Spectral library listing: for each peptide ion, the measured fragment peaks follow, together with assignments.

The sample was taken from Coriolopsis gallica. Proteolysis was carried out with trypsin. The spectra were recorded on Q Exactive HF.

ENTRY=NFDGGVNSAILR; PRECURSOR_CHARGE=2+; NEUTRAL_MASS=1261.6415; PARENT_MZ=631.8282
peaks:
#1 mass=88.040;height=17 "immonium D"
#2 mass=101.071;height=3
#3 mass=108.962;height=3
#4 mass=110.071;height=26
#5 mass=120.081;height=53 "immonium F"
#6 mass=129.103;height=8
#7 mass=130.065;height=19
#8 mass=136.076;height=19
#9 mass=143.712;height=3
#10 mass=147.113;height=5
#11 mass=159.092;height=8
#12 mass=173.129;height=9
#13 mass=175.087;height=12
#14 mass=175.119;height=33 "y1"
#15 mass=185.092;height=4
#16 mass=197.128;height=4
#17 mass=199.180;height=8 "int IL-28"
#18 mass=201.125;height=4
#19 mass=212.103;height=7
#20 mass=217.096;height=20
#21 mass=227.176;height=6 "int IL"
#22 mass=230.077;height=6 "int DGG"
#23 mass=234.124;height=100 "a2"
#24 mass=245.092;height=16 "b2-17"
#25 mass=262.118;height=21 "b2"
#26 mass=263.101;height=4 "int FD"
#27 mass=265.156;height=5
#28 mass=288.202;height=10 "y2"
#29 mass=303.214;height=7
#30 mass=318.107;height=6
#31 mass=347.125;height=3
#32 mass=359.134;height=3 "b3-18"
#33 mass=360.117;height=4 "b3-17"
#34 mass=377.147;height=7 "b3"
#35 mass=387.127;height=5
#36 mass=401.286;height=7 "y3"
#37 mass=434.180;height=25
#38 mass=456.155;height=4
#39 mass=472.323;height=7 "y4"
#40 mass=490.723;height=6
#41 mass=495.573;height=4
#42 mass=506.258;height=4
#43 mass=526.241;height=6
#44 mass=530.310;height=3
#45 mass=559.353;height=17 "y5"
#46 mass=561.783;height=4
#47 mass=643.348;height=3
#48 mass=645.943;height=4
#49 mass=656.375;height=5 "y6-17"
#50 mass=673.400;height=38 "y6"
#51 mass=772.469;height=9 "y7"
#52 mass=829.493;height=15 "y8"
#53 mass=886.510;height=61 "y9"
#54 mass=905.484;height=7
#55 mass=983.530;height=4 "y10-18"
#56 mass=984.515;height=9 "y10-17"
#57 mass=1001.538;height=77 "y10"
#58 mass=1158.594;height=18
$$$$
Match confidence: 99%